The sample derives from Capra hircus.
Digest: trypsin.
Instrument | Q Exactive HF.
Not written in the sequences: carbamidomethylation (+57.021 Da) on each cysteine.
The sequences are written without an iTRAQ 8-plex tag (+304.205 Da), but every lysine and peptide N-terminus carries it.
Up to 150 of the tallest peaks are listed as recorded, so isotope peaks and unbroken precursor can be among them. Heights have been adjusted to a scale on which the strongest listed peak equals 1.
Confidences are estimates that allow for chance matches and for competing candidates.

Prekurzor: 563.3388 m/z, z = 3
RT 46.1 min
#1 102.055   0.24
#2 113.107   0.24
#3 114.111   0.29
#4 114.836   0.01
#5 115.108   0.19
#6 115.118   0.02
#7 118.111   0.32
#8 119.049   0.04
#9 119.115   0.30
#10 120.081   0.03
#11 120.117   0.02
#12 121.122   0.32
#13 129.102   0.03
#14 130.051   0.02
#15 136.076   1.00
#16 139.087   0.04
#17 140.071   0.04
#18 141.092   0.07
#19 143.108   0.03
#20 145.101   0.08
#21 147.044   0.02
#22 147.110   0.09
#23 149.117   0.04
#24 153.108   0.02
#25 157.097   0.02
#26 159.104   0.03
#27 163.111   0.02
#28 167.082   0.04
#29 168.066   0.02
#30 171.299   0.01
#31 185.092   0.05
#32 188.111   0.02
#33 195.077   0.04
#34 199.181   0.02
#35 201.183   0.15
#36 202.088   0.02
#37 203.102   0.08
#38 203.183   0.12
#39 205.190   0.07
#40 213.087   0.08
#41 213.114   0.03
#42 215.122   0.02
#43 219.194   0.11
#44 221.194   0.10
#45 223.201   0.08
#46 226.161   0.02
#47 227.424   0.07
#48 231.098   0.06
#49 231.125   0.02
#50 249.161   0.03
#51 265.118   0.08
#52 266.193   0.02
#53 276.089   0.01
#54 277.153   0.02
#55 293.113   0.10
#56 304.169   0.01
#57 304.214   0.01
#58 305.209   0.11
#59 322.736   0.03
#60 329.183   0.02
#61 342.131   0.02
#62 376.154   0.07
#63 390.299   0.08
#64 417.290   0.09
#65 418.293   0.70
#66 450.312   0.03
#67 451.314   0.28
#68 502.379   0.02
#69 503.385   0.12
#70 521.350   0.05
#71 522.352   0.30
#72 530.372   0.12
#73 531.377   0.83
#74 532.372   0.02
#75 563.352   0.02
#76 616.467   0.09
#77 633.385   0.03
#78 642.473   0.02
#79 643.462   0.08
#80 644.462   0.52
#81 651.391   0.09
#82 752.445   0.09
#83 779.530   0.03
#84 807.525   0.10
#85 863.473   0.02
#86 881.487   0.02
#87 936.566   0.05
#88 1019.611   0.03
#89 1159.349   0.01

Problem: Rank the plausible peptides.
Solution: LLIYETEAK (0.99)

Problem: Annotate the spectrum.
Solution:
- 136.076: Imm-Y
- 531.377: b2+
- 418.293: b1+
- 644.462: b3+
- 118.111: tag reporter
- 121.122: tag reporter
- 522.352: y2+
- 119.115: tag reporter
- 114.111: tag reporter
- 451.314: y1+
- 102.055: Imm-E
- 113.107: tag reporter
- 115.108: tag reporter
- 503.385: a2+
- 305.209: tag ion
- 293.113: internal YE
- 807.525: b4+
- 651.391: y3+
- 616.467: a3+
- 752.445: y4+
- 265.118: internal YE-CO
- 203.102: internal ET-CO
- 213.087: internal ET-H2O
- 390.299: a1+
- 231.098: internal ET
- 936.566: b5+
- 633.385: y3-H2O+
- 779.530: a4+
- 1019.611: b6-H2O+
- 881.487: y5+
- 863.473: y5-H2O+
- 226.161: y1++
- 120.117: tag reporter
- 277.153: internal IY
- 115.118: tag reporter